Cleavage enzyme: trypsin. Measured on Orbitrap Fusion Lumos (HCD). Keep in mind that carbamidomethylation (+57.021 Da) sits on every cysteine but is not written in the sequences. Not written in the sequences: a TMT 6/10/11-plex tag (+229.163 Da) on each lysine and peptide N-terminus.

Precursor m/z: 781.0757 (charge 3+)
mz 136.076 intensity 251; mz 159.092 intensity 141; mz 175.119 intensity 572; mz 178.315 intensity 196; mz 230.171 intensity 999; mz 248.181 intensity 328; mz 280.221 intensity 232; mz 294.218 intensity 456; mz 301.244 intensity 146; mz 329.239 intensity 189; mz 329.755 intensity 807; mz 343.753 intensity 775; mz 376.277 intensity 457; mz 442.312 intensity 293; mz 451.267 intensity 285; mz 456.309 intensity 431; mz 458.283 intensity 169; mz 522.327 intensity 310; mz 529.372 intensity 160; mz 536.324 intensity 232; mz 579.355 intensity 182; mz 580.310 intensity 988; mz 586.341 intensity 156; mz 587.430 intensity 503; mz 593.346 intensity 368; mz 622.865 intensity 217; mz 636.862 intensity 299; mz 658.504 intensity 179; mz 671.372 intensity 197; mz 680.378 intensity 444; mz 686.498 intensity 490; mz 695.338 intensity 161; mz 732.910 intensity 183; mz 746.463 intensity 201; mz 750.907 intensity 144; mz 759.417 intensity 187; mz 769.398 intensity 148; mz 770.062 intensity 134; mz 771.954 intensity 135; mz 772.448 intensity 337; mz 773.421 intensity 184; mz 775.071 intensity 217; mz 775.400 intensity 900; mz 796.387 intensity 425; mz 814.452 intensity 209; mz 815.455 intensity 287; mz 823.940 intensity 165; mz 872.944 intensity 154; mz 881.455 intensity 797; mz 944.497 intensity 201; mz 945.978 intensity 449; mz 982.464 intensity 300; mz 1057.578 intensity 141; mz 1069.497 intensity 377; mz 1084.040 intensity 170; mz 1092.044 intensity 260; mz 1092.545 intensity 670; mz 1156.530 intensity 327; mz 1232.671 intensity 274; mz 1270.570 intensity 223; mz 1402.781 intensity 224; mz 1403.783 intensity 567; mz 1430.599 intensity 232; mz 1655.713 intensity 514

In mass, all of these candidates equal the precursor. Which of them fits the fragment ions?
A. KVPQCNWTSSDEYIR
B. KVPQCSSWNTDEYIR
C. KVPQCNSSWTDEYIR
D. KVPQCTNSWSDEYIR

C
Match counts for b and y ions: 19 for A, 19 for B, 24 for C and 17 for D.

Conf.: 99%
Peak annotations:
175.12: y1
451.27: y3
580.31: y4
695.34: y5
796.39: y6
982.46: y7
1069.50: y8
1156.53: y9
1270.57: y10
1430.60: y11
1655.71: y13
587.43: b1
294.22: b1++
686.50: b2
343.75: b2++
456.31: b4++
536.32: b5++
593.35: b6++
636.86: b7++
680.38: b8++
773.42: b9++
823.94: b10++
881.46: b11++
945.98: b12++
671.37: b8-H2O++
872.94: b11-NH3++
658.50: a2
775.07: p-H2O+++
775.40: p-NH3+++
136.08: immonium Y
159.09: immonium W
230.17: cleaved tag